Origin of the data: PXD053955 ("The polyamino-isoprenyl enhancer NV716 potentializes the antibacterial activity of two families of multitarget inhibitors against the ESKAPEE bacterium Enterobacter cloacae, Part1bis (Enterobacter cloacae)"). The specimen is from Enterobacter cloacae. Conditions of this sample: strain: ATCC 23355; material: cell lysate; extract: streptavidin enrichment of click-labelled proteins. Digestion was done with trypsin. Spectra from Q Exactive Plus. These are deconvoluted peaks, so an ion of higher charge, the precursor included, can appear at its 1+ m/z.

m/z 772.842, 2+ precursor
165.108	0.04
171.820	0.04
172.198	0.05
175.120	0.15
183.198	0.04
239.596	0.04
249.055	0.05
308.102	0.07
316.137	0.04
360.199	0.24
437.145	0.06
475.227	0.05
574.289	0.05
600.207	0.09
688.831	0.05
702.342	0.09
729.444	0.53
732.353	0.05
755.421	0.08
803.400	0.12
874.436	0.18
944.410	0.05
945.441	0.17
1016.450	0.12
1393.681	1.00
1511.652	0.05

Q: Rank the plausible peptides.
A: C[+47.9847]REYAATQVDGQR [high]

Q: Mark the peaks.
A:
175.120	y1
360.199	y3
475.227	y4
574.289	y5
803.400	y7
874.436	y8
1393.681	y12
308.102	b2
437.145	b3
600.207	b4
688.831	y12-NH3²⁺

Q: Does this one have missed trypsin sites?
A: Yes, 1: after R2.

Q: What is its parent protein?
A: Isoleucine--tRNA ligase (ileS, A0A7H8U9I7), residues 126 to 138.